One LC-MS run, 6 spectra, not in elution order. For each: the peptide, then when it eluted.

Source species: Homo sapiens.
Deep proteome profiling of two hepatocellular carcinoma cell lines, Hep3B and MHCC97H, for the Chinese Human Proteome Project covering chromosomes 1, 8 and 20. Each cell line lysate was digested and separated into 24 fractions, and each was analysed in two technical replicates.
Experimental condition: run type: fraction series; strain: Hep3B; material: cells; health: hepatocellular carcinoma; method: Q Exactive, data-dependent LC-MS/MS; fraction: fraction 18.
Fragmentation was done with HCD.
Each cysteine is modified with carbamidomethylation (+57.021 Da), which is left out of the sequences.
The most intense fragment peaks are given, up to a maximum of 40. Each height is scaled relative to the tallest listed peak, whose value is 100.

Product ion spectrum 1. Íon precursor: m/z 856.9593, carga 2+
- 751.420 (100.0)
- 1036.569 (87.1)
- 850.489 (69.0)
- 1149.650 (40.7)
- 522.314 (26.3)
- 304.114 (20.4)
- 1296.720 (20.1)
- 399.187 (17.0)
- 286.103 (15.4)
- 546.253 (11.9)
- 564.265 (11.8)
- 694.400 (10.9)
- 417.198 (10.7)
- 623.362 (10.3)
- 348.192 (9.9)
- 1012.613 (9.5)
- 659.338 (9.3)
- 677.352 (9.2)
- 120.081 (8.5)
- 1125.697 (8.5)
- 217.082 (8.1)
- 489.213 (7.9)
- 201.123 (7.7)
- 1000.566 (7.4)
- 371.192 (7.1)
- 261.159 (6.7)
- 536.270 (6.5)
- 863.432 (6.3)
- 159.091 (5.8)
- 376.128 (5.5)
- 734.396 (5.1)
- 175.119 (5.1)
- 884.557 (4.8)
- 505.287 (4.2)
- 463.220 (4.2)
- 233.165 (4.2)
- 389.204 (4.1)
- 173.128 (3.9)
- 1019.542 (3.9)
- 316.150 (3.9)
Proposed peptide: TDSLFLWVGATPHLR, near certain
Assigned peaks:
- 751.420 (100.0) = y7
- 1036.569 (87.1) = y9
- 850.489 (69.0) = y8
- 1149.650 (40.7) = y10
- 522.314 (26.3) = y4
- 304.114 (20.4) = b3
- 1296.720 (20.1) = y11
- 399.187 (17.0) = b4-H2O
- 286.103 (15.4) = b3-H2O
- 546.253 (11.9) = b5-H2O
- 564.265 (11.8) = b5
- 694.400 (10.9) = y6
- 417.198 (10.7) = b4
- 623.362 (10.3) = y5
- 348.192 (9.9) = int(SLF)
- 1012.613 (9.5) = unknown
- 659.338 (9.3) = b6-H2O
- 677.352 (9.2) = b6
- 120.081 (8.5) = immonium F
- 1125.697 (8.5) = unknown
- 217.082 (8.1) = b2
- 489.213 (7.9) = unknown
- 201.123 (7.7) = int(SL)
- 1000.566 (7.4) = unknown
- 371.192 (7.1) = unknown
- 261.159 (6.7) = int(LF)
- 536.270 (6.5) = a5
- 863.432 (6.3) = b7
- 159.091 (5.8) = immonium W
- 376.128 (5.5) = unknown
- 734.396 (5.1) = y7-NH3
- 175.119 (5.1) = y1
- 884.557 (4.8) = unknown
- 505.287 (4.2) = y4-NH3
- 463.220 (4.2) = int(DSLF)
- 233.165 (4.2) = int(LF-CO)
- 389.204 (4.1) = a4
- 173.128 (3.9) = int(SL-CO)
- 1019.542 (3.9) = y9-NH3
- 316.150 (3.9) = int(DSL)
tR = 43.7 min

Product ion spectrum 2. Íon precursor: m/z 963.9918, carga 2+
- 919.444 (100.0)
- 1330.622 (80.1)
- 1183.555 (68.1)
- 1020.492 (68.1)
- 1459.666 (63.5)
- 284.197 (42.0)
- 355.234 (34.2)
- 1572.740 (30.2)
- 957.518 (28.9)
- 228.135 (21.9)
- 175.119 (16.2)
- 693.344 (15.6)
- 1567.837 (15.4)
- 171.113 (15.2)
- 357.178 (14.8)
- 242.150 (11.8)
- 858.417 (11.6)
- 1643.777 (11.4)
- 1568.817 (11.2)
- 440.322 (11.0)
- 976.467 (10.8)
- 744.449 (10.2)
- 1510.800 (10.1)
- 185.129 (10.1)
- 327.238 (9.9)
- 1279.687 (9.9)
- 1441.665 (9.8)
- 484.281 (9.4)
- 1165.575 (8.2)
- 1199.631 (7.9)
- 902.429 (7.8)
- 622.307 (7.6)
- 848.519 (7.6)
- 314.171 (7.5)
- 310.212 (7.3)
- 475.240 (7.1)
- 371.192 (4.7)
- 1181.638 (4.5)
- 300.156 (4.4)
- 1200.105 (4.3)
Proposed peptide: GLLALEFYTPEAFNWR, near certain
Assigned peaks:
- 919.444 (100.0) = y7
- 1330.622 (80.1) = y10
- 1183.555 (68.1) = y9
- 1020.492 (68.1) = y8
- 1459.666 (63.5) = y11
- 284.197 (42.0) = b3
- 355.234 (34.2) = b4
- 1572.740 (30.2) = y12
- 957.518 (28.9) = unknown
- 228.135 (21.9) = unknown
- 175.119 (16.2) = y1
- 693.344 (15.6) = y5
- 1567.837 (15.4) = unknown
- 171.113 (15.2) = b2
- 357.178 (14.8) = unknown
- 242.150 (11.8) = unknown
- 858.417 (11.6) = unknown
- 1643.777 (11.4) = y13
- 1568.817 (11.2) = unknown
- 440.322 (11.0) = unknown
- 976.467 (10.8) = unknown
- 744.449 (10.2) = unknown
- 1510.800 (10.1) = unknown
- 185.129 (10.1) = int(LA)
- 327.238 (9.9) = a4
- 1279.687 (9.9) = unknown
- 1441.665 (9.8) = y11-H2O
- 484.281 (9.4) = unknown
- 1165.575 (8.2) = unknown
- 1199.631 (7.9) = unknown
- 902.429 (7.8) = unknown
- 622.307 (7.6) = y4
- 848.519 (7.6) = unknown
- 314.171 (7.5) = int(ALE)
- 310.212 (7.3) = unknown
- 475.240 (7.1) = y3
- 371.192 (4.7) = unknown
- 1181.638 (4.5) = unknown
- 300.156 (4.4) = unknown
- 1200.105 (4.3) = unknown
tR = 49.4 min

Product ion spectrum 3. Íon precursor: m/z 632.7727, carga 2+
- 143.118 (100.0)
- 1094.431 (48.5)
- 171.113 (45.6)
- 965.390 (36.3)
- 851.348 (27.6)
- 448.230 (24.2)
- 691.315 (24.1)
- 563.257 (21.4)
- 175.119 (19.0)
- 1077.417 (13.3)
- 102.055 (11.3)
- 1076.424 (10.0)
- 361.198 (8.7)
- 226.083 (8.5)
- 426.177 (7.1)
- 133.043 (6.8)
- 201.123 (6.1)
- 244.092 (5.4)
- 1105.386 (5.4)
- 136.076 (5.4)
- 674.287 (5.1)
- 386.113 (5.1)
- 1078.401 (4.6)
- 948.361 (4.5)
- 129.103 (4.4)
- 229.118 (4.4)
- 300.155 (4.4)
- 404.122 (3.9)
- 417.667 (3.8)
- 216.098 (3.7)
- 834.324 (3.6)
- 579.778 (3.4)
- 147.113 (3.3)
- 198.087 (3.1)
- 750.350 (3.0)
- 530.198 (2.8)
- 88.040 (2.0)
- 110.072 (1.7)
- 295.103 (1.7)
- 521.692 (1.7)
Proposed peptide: AVENCQDSWR, near certain
Assigned peaks:
- 143.118 (100.0) = a2
- 1094.431 (48.5) = y8
- 171.113 (45.6) = b2
- 965.390 (36.3) = y7
- 851.348 (27.6) = y6
- 448.230 (24.2) = y3
- 691.315 (24.1) = y5
- 563.257 (21.4) = y4
- 175.119 (19.0) = y1
- 1077.417 (13.3) = unknown
- 102.055 (11.3) = immonium E
- 1076.424 (10.0) = y8-H2O
- 361.198 (8.7) = y2
- 226.083 (8.5) = int(EN-H2O)
- 426.177 (7.1) = y6²⁺
- 133.043 (6.8) = immonium C(cam)
- 201.123 (6.1) = int(VE-CO)
- 244.092 (5.4) = int(EN)
- 1105.386 (5.4) = unknown
- 136.076 (5.4) = unknown
- 674.287 (5.1) = y5-NH3
- 386.113 (5.1) = int(ENC-H2O)
- 1078.401 (4.6) = unknown
- 948.361 (4.5) = y7-NH3
- 129.103 (4.4) = unknown
- 229.118 (4.4) = int(VE)
- 300.155 (4.4) = b3
- 404.122 (3.9) = int(ENC)
- 417.667 (3.8) = y6-NH3²⁺
- 216.098 (3.7) = int(EN-CO)
- 834.324 (3.6) = y6-NH3
- 579.778 (3.4) = unknown
- 147.113 (3.3) = unknown
- 198.087 (3.1) = unknown
- 750.350 (3.0) = unknown
- 530.198 (2.8) = unknown
- 88.040 (2.0) = immonium D
- 110.072 (1.7) = unknown
- 295.103 (1.7) = unknown
- 521.692 (1.7) = unknown
tR = 15.2 min

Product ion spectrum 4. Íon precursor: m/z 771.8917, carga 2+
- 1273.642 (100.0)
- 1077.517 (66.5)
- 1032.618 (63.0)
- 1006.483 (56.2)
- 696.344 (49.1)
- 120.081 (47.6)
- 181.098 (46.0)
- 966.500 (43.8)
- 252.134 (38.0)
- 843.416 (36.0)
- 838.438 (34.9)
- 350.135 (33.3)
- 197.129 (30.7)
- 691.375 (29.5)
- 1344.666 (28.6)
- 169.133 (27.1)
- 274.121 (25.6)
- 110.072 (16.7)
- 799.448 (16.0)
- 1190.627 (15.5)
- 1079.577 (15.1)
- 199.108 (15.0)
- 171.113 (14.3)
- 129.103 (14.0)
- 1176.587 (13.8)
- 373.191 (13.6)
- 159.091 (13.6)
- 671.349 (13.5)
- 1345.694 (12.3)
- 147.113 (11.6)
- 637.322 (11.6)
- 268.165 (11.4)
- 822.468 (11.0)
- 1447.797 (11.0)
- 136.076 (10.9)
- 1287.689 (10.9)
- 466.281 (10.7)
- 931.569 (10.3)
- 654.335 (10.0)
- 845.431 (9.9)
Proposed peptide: PTAPVAYFPYFNR, near certain
Assigned peaks:
- 1273.642 (100.0) = y10
- 1077.517 (66.5) = y8
- 1032.618 (63.0) = unknown
- 1006.483 (56.2) = y7
- 696.344 (49.1) = y5
- 120.081 (47.6) = immonium F
- 181.098 (46.0) = b2-H2O
- 966.500 (43.8) = unknown
- 252.134 (38.0) = b3-H2O
- 843.416 (36.0) = y6
- 838.438 (34.9) = unknown
- 350.135 (33.3) = unknown
- 197.129 (30.7) = int(PV)
- 691.375 (29.5) = unknown
- 1344.666 (28.6) = y11
- 169.133 (27.1) = int(PV-CO)
- 274.121 (25.6) = unknown
- 110.072 (16.7) = unknown
- 799.448 (16.0) = unknown
- 1190.627 (15.5) = unknown
- 1079.577 (15.1) = unknown
- 199.108 (15.0) = b2
- 171.113 (14.3) = a2
- 129.103 (14.0) = unknown
- 1176.587 (13.8) = y9
- 373.191 (13.6) = unknown
- 159.091 (13.6) = unknown
- 671.349 (13.5) = unknown
- 1345.694 (12.3) = unknown
- 147.113 (11.6) = unknown
- 637.322 (11.6) = y10²⁺
- 268.165 (11.4) = int(APV)
- 822.468 (11.0) = unknown
- 1447.797 (11.0) = unknown
- 136.076 (10.9) = immonium Y
- 1287.689 (10.9) = unknown
- 466.281 (10.7) = unknown
- 931.569 (10.3) = unknown
- 654.335 (10.0) = unknown
- 845.431 (9.9) = unknown
tR = 40.8 min

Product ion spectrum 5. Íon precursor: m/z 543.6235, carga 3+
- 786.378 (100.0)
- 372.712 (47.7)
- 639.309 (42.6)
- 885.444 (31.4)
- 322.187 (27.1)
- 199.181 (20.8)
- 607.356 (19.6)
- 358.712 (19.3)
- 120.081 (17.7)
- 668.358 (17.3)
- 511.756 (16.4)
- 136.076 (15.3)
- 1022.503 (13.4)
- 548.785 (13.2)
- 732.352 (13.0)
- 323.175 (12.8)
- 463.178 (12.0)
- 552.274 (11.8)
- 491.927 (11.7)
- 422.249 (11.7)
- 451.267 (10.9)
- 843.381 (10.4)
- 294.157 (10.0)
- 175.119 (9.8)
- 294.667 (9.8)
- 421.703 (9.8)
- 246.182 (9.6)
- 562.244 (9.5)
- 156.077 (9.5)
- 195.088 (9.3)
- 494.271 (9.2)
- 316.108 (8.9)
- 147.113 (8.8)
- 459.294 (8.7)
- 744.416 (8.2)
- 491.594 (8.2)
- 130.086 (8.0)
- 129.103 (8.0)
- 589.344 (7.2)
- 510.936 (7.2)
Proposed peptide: VGHSLLHVFSTEFR, near certain
Assigned peaks:
- 786.378 (100.0) = y6
- 372.712 (47.7) = b7²⁺
- 639.309 (42.6) = y5
- 885.444 (31.4) = y7
- 322.187 (27.1) = y2
- 199.181 (20.8) = unknown
- 607.356 (19.6) = b6
- 358.712 (19.3) = unknown
- 120.081 (17.7) = immonium F
- 668.358 (17.3) = y11²⁺
- 511.756 (16.4) = y8²⁺
- 136.076 (15.3) = unknown
- 1022.503 (13.4) = y8
- 548.785 (13.2) = unknown
- 732.352 (13.0) = unknown
- 323.175 (12.8) = unknown
- 463.178 (12.0) = unknown
- 552.274 (11.8) = y4
- 491.927 (11.7) = y12³⁺ 13C
- 422.249 (11.7) = b8²⁺
- 451.267 (10.9) = int(HSLL)
- 843.381 (10.4) = unknown
- 294.157 (10.0) = b3
- 175.119 (9.8) = y1
- 294.667 (9.8) = unknown
- 421.703 (9.8) = unknown
- 246.182 (9.6) = unknown
- 562.244 (9.5) = unknown
- 156.077 (9.5) = unknown
- 195.088 (9.3) = int(GH)
- 494.271 (9.2) = b5
- 316.108 (8.9) = unknown
- 147.113 (8.8) = unknown
- 459.294 (8.7) = unknown
- 744.416 (8.2) = b7
- 491.594 (8.2) = y12³⁺
- 130.086 (8.0) = unknown
- 129.103 (8.0) = a2
- 589.344 (7.2) = b6-H2O
- 510.936 (7.2) = unknown
tR = 34.2 min

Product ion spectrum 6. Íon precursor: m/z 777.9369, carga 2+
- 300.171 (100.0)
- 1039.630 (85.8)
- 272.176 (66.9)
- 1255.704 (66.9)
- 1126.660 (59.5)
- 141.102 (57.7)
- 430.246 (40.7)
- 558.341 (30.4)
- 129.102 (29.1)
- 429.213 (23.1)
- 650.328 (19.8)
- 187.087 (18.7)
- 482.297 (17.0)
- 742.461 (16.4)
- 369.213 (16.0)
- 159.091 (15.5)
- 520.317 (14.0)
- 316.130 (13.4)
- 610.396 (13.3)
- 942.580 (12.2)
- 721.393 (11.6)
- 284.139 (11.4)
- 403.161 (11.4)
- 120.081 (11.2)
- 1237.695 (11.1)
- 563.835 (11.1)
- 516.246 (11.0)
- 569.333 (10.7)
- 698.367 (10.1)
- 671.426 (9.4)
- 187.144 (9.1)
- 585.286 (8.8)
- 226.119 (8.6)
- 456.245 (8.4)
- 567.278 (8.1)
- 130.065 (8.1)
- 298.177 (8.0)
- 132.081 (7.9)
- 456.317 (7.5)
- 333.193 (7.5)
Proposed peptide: LWESPSLAIKPWK, near certain
Assigned peaks:
- 300.171 (100.0) = b2
- 1039.630 (85.8) = y9
- 272.176 (66.9) = a2
- 1255.704 (66.9) = y11
- 1126.660 (59.5) = y10
- 141.102 (57.7) = unknown
- 430.246 (40.7) = y3
- 558.341 (30.4) = y4
- 129.102 (29.1) = y1-H2O
- 429.213 (23.1) = b3
- 650.328 (19.8) = unknown
- 187.087 (18.7) = unknown
- 482.297 (17.0) = int(PSLAI)
- 742.461 (16.4) = y6
- 369.213 (16.0) = int(PSLA)
- 159.091 (15.5) = immonium W
- 520.317 (14.0) = y9²⁺
- 316.130 (13.4) = int(WE)
- 610.396 (13.3) = int(PSLAIK)
- 942.580 (12.2) = y8
- 721.393 (11.6) = y12²⁺
- 284.139 (11.4) = int(PW)
- 403.161 (11.4) = int(WES)
- 120.081 (11.2) = unknown
- 1237.695 (11.1) = y11-H2O
- 563.835 (11.1) = y10²⁺
- 516.246 (11.0) = b4
- 569.333 (10.7) = unknown
- 698.367 (10.1) = unknown
- 671.426 (9.4) = y5
- 187.144 (9.1) = unknown
- 585.286 (8.8) = unknown
- 226.119 (8.6) = unknown
- 456.245 (8.4) = unknown
- 567.278 (8.1) = unknown
- 130.065 (8.1) = unknown
- 298.177 (8.0) = int(PSL)
- 132.081 (7.9) = unknown
- 456.317 (7.5) = unknown
- 333.193 (7.5) = y2
tR = 36.9 min